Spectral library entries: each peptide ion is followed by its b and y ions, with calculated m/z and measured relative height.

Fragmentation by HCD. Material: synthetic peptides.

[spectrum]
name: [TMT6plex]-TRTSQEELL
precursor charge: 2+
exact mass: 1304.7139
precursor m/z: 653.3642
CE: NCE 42
#m/z, 相対強度 [%], 帰属
531.275, 100, b7²⁺
466.754, 64, b6²⁺
1061.542, 17, b7
402.232, 14, b5²⁺
587.817, 14, b8²⁺
132.102, 13, y1
245.186, 13, y2
932.500, 12, b6
338.203, 6, b4²⁺
675.399, 6, b4
803.457, 5, b5
331.218, 4, b1
487.319, 3, b2
975.511, 1, y8

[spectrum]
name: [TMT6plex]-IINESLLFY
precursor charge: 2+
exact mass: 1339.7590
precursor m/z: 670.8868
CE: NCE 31
#m/z, 相対強度 [%], 帰属
899.540, 100, b6
1012.624, 61, b7
786.456, 45, b5
329.150, 22, y2
699.424, 11, b4
182.081, 7, y1
343.254, 4, b1
456.338, 4, b2
570.381, 4, b3
1159.692, 2, b8

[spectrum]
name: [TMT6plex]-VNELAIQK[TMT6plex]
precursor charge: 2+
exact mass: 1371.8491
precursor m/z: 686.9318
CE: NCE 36
#m/z, 相対強度 [%], 帰属
756.445, 100, b5
572.324, 81, b3
688.456, 78, y4
504.334, 74, y2
685.408, 73, b4
1044.625, 71, y7
329.239, 64, b1
869.529, 64, b6
376.276, 63, y1
617.418, 60, y3
801.540, 49, y5
997.588, 36, b7
443.282, 33, b2
930.582, 18, y6

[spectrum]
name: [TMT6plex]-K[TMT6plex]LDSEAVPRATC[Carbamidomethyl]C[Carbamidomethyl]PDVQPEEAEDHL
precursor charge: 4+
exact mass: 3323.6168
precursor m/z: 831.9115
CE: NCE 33
#m/z, 相対強度 [%], 帰属
720.371, 100, b15³⁺
796.080, 96, b17³⁺
408.273, 48, b3²⁺
753.394, 44, b16³⁺
939.405, 37, y8
269.161, 34, y2
1193.617, 32, b17²⁺
1080.053, 28, b15²⁺
1129.587, 21, b16²⁺
384.188, 17, y3
601.363, 16, b7²⁺
649.678, 12, b13³⁺
470.206, 11, y8²⁺
1019.495, 11, b23³⁺
584.267, 10, y5
551.829, 9, b6²⁺
516.310, 8, b5²⁺
713.310, 7, y6
914.459, 7, b20³⁺
513.230, 6, y4
1166.532, 6, y10
974.013, 5, b13²⁺
815.539, 4, b3
871.445, 4, b19³⁺
1255.550, 4, y22²⁺
294.218, 3, b1²⁺
350.760, 3, b2²⁺
842.353, 3, y7
938.138, 3, b21³⁺
981.153, 3, b22³⁺
1062.460, 3, y18²⁺
1201.719, 3, b7
451.789, 2, b4²⁺
485.629, 2, b9³⁺
689.810, 2, y12²⁺
893.998, 2, b12²⁺
1067.464, 2, y9
727.940, 1, b9²⁺
1102.651, 1, b6
1378.612, 1, y12